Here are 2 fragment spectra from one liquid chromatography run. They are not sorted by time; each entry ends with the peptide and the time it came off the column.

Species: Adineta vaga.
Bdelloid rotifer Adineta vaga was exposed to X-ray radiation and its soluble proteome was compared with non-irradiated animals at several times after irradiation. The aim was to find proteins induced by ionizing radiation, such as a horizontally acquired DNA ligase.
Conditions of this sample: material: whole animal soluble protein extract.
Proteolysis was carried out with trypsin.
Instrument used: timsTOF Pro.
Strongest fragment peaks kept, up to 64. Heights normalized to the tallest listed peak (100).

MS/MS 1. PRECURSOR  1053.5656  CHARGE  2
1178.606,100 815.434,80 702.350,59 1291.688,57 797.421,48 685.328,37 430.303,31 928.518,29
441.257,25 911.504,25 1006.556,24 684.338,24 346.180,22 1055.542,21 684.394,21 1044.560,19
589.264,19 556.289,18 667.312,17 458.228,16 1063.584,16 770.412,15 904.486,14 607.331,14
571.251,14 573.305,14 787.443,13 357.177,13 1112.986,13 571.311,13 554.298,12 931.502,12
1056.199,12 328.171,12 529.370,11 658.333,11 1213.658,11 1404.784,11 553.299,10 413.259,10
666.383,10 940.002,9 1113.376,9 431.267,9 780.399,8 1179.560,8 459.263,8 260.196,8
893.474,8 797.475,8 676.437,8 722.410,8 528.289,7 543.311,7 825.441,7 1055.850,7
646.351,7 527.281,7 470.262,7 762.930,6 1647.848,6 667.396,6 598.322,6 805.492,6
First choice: LMTINEIIN(+0.98)GSNEFVGLLK
P(correct): 0.99
Peak assignments: y2 260.196 | b3-H2O 328.171 | b3 346.180 | internal INE 357.177 | y4 430.303 | a4 431.267 | b4-H2O 441.257 | internal TINE 458.228 | b4 459.263 | internal INEI 470.262 | y5 529.370 | b5-NH3 556.289 | b5 573.305 | y12^2+ 646.351 | y6 676.437 | b6-H2O 684.338 | b6-NH3 685.328 | b6 702.350 | a7 787.443 | b7-H2O 797.421 | y7 805.492 | b7 815.434 | b8-NH3 911.504 | b8 928.518 | y17^2+ 931.502 | y9 1006.556 | precursor-H2O^2+ 1044.560 | y10 1063.584 | y11 1178.606 | y12 1291.688 | y13 1404.784 | y15 1647.848
RT (min): 94.8

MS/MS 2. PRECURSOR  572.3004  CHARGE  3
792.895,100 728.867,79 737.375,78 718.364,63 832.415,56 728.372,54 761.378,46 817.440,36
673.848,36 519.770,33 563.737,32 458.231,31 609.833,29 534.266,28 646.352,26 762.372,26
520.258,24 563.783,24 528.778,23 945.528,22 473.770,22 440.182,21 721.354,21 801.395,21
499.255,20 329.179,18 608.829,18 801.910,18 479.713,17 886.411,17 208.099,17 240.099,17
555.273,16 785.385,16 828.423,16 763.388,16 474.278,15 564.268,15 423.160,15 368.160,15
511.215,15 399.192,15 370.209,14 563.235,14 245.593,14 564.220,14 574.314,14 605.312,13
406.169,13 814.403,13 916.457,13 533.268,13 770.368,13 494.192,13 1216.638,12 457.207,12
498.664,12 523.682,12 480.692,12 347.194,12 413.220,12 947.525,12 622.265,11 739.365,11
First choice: IQQEAAEKVEEIEAK
P(correct): 0.99
Peak assignments: y3-H2O 329.179 | y3 347.194 | b3 370.209 | internal QQEA 457.207 | b4 499.255 | y9-H2O^2+ 528.778 | b10-NH3^2+ 555.273 | b10^2+ 563.783 | y11^2+ 608.829 | y6 718.364 | y13-H2O^2+ 728.372 | y13-NH3^2+ 728.867 | y13^2+ 737.375 | b7 770.368 | y14-NH3^2+ 792.895 | y14^2+ 801.395 | y7 817.440 | y8 945.528 | y11 1216.638
RT (min): 32.7